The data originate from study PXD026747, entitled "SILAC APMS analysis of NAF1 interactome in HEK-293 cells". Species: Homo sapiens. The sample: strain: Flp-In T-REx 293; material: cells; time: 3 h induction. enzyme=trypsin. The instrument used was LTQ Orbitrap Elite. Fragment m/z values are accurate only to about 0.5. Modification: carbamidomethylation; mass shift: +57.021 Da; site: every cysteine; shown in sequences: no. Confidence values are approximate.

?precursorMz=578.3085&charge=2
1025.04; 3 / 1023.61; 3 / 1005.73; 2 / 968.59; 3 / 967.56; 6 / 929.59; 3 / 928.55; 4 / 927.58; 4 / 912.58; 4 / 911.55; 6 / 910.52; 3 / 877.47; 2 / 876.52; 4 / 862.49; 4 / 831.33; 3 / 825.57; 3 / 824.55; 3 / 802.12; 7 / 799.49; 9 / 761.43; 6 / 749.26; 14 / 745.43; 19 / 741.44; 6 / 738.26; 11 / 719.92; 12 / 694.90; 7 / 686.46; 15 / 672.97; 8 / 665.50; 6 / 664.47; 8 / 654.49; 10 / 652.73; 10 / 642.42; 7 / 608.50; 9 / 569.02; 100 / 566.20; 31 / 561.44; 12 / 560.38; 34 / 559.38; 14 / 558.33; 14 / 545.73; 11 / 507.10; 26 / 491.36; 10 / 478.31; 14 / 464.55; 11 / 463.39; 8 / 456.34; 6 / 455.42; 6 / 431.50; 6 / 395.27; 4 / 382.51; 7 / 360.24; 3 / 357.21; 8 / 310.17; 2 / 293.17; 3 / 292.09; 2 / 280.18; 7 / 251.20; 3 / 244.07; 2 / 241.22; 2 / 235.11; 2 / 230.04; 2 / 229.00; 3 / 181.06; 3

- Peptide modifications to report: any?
  Modified: yes (a heavy SILAC label on R9).

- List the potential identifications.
  LDQLQYDVR(+6), 0.99

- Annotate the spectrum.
  - 181.06: y1
- 280.18: y2
- 395.27: y3
- 558.33: y4
- 686.46: y5
- 799.49: y6
- 927.58: y7
- 464.55: y7++
- 229.00: b2
- 357.21: b3
- 761.43: b6
- 876.52: b7
- 910.52: y7-NH3
- 569.02: parent-H2O++
- 877.47: b7 iso1

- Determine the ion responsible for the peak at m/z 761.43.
  m/z 761.43 represents b6, namely the first 6 residues (LDQLQY), charge 1+.